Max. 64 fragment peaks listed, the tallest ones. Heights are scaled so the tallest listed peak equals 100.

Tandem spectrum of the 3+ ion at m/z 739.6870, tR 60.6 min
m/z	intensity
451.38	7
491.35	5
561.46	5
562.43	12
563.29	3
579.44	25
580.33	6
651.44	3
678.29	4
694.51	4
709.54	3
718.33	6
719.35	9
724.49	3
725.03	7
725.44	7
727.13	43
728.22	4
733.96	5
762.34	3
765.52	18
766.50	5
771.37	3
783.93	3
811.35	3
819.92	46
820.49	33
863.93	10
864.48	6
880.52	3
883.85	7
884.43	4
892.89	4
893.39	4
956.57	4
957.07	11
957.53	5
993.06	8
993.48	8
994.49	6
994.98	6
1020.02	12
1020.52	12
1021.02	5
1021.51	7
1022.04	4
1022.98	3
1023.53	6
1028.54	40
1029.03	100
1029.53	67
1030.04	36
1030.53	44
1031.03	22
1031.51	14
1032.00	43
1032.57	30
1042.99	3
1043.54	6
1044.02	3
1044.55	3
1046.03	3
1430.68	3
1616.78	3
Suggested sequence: not identified
Observed mass: 2216.039 Da

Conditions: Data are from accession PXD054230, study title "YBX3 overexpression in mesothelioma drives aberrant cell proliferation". Organism(s): Homo sapiens. Experimental condition: material: cultured cells; extract: OOPS interface (RNA-bound proteins); mixed conditions: mesothelioma patient-derived cell lines 7T, 8T, 13T and healthy primary control cells. The peptides come from proteins digested with trypsin. MS instrument: Orbitrap Fusion Lumos | fragmentation: CID. Low-resolution MS/MS; allow 0.5 m/z on fragment masses.